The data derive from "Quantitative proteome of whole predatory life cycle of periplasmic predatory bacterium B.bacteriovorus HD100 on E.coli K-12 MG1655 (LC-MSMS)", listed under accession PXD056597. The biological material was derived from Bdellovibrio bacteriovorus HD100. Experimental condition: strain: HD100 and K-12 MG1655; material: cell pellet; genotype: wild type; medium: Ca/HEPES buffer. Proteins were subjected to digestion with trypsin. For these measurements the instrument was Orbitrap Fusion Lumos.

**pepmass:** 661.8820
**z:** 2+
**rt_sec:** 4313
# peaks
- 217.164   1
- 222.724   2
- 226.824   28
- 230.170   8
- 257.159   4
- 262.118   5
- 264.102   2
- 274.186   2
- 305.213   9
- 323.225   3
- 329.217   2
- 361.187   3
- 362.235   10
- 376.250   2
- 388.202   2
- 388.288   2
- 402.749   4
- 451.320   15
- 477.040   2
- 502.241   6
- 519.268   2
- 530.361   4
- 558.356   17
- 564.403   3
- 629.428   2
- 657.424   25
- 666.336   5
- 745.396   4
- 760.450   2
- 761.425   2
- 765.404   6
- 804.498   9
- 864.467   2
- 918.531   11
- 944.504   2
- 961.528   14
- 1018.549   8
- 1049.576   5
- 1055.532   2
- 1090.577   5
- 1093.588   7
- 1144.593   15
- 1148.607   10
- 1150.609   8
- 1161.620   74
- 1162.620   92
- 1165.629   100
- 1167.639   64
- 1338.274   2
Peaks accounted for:
y2 +VR	274.186
y4 +NM	519.268
y5 +F	666.336
y6 +V	765.404
y7 +V	864.467
y8 +P	961.528
b1 +[+304.2071]-G	362.235
b3 +PV	558.356
b4 +V	657.424
b5 +F	804.498
b6 +N	918.531
b7 +M	1049.576
y2-17	257.159
y3-17	388.202
y4-17	502.241
y8-17	944.504
a3	530.361
a4	629.428
internal VFN	361.187
whole tag	305.213
Ranking:
1. [+304.2071]-GPVVFNMVR (99%)
Modifications: a TMTpro tag on the N-terminus | Elemental formula: C54[13C]7H100N14[15N]2O14S | Calculated mass: 1321.7501 Da | Cleavages seen: 7 of 8 | Protein's organism: Bdellovibrio bacteriovorus | Measured neutral mass: 1321.749 Da